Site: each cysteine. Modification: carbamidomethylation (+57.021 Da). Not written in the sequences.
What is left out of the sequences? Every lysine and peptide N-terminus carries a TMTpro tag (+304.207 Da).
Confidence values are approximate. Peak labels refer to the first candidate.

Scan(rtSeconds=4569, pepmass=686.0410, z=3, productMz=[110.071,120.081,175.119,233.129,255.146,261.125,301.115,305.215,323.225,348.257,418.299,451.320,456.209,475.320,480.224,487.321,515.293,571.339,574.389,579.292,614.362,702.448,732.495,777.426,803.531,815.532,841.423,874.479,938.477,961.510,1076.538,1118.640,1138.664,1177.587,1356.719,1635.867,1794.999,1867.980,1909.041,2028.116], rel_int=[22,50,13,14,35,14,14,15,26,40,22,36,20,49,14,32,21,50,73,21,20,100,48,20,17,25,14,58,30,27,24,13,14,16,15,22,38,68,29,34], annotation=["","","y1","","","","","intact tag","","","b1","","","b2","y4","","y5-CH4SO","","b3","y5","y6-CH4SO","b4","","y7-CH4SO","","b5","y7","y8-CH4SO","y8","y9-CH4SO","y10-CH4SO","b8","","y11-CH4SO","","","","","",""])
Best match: IGVQLTDSPYVVASM[Oxidation]R
Assignment confidence: almost certain, 99%
Formula: C84[13C]7H151N21[15N]2O28S; Precursor error: +0.8 ppm; Observed mass: 2055.101 Da; Residues the ladder does not order: T6-S8, Y10-V11, A13-M15

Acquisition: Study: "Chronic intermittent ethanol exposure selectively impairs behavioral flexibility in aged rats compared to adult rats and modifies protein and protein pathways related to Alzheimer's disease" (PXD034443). Sample species: Rattus norvegicus. The sample: material: hippocampus; time: aged (70 weeks old at start); tmt mix: ethanol gavage and water gavage rats; fraction: 8. Proteolysis was carried out with trypsin. The instrument in this experiment was Q Exactive HF.